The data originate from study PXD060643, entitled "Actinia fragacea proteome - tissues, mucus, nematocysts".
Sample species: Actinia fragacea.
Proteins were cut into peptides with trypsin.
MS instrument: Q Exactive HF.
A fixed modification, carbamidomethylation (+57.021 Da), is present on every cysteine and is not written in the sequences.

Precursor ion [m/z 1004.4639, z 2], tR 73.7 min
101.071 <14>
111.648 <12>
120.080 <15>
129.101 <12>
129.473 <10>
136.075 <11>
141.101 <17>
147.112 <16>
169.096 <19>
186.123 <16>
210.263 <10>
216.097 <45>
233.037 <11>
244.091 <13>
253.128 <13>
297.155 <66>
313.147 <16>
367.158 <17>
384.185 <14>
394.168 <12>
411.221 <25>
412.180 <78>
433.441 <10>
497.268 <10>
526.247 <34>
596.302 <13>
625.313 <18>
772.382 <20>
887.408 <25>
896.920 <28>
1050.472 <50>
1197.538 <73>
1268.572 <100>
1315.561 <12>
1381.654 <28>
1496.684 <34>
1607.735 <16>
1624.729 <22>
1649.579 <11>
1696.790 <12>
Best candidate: TNPAQDLAFYDFVDTYK
Confidence: 0.90
PTMs: none
Molecular formula: C93H130N20O30
Backbone bonds with an ion: 14 of 16
Protein: tRNA wybutosine-synthesizing protein 5-like (LOC116302340, A0A6P8IL35)
Location: 115-131
Precursor neutral mass: 2006.913 Da
Order not fixed by the main ion series: T1-N2, T15-Y16
Marked peaks: 1268.572 -> y10, 412.180 -> internal-PAQD, 1197.538 -> y9, 297.155 -> internal-PAQ, 1050.472 -> y8, 216.097 -> b2, 1496.684 -> y12, 526.247 -> y4, 1381.654 -> y11, 896.920 -> y15²⁺, 411.221 -> y3, 887.408 -> y7, 1624.729 -> y13, 772.382 -> y6, 169.096 -> internal-PA, 625.313 -> y5, 367.158 -> b4-NH3, 141.101 -> internal-PA-CO, 147.112 -> y1, 313.147 -> b3, 120.080 -> F immonium, 384.185 -> b4, 101.071 -> Q immonium, 596.302 -> internal-PAQDLA, 244.091 -> internal-QD, 129.101 -> y1-H2O, 136.075 -> Y immonium